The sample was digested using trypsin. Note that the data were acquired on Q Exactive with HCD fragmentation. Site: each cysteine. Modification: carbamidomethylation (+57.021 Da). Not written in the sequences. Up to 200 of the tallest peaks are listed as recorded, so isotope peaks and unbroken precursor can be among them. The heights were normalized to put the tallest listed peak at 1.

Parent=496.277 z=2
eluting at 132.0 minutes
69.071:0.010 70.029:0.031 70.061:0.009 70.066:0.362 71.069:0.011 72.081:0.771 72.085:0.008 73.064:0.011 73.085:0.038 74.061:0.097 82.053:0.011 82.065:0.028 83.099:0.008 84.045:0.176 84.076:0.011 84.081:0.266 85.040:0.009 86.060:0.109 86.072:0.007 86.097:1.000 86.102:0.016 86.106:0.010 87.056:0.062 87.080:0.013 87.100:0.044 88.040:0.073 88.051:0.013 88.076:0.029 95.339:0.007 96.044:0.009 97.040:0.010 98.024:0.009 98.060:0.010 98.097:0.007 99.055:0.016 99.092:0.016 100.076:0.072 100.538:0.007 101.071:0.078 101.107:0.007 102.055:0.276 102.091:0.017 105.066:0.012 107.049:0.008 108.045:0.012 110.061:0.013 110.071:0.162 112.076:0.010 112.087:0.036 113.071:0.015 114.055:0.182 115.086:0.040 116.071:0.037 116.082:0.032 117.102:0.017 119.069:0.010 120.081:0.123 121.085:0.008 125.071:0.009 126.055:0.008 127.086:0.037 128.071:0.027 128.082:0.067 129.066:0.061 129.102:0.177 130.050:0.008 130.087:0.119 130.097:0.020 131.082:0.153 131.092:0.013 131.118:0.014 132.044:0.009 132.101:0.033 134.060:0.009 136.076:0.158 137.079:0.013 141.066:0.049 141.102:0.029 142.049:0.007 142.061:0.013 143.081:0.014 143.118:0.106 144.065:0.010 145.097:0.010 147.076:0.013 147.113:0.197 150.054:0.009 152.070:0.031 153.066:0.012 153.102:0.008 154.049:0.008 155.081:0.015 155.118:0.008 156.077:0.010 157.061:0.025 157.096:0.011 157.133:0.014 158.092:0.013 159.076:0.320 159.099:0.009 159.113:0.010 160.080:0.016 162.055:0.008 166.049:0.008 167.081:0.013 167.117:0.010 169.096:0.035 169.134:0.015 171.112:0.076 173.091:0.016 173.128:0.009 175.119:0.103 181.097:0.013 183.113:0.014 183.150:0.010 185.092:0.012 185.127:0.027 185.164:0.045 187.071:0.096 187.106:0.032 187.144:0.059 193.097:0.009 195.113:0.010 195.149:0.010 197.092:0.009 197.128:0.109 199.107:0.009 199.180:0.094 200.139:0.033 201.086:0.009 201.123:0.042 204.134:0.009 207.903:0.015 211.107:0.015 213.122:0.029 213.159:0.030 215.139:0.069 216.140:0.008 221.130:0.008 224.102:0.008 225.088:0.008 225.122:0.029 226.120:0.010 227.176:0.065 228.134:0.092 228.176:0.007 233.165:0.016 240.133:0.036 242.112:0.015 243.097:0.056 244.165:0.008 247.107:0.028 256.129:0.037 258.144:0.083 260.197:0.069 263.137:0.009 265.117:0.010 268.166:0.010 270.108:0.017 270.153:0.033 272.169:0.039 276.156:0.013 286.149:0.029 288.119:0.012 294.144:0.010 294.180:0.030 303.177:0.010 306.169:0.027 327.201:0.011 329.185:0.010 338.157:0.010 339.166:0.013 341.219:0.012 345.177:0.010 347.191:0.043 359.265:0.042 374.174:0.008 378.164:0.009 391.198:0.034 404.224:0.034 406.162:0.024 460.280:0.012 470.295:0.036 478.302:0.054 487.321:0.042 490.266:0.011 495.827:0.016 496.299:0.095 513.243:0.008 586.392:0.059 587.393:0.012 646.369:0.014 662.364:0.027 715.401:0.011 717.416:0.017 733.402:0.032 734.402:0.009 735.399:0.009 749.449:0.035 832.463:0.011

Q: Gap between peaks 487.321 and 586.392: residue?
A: The observed gap, 99.071, agrees with the residue mass of valine (V), 99.068.

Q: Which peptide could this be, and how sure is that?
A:
1. [Acetyl]-AEYVQVLK, 99%

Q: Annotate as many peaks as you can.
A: 72.08 = Imm-V, 73.09 = Imm-V iso1, 84.05 = Imm-E-H2O, 84.08 = Imm-K-NH3, 86.06 = a1, 86.10 = Imm-L/I, 101.07 = Imm-Q, 101.11 = Imm-K, 102.06 = Imm-E, 114.06 = b1, 129.10 = y1-H2O, 130.09 = y1-NH3, 131.09 = y1-NH3 iso1, 136.08 = Imm-Y, 137.08 = Imm-Y iso1, 147.11 = y1, 225.09 = b2-H2O, 243.10 = b2, 244.17 = y4²⁺, 260.20 = y2, 327.20 = int VQV, 341.22 = int QVL, 359.27 = y3, 378.16 = a3, 391.20 = int YVQ, 406.16 = b3, 470.30 = y4-NH3, 487.32 = y4, 490.27 = int YVQV, 586.39 = y5, 587.39 = y5 iso1, 749.45 = y6

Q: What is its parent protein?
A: NADH dehydrogenase [ubiquinone] 1 alpha subcomplex subunit 12 (NDUFA12, A0A674GNV0), residues 41 to 48 (not unique: other genes encoding it, 5).

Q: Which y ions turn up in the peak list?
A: y1, y2, y3, y4, y5 and y6.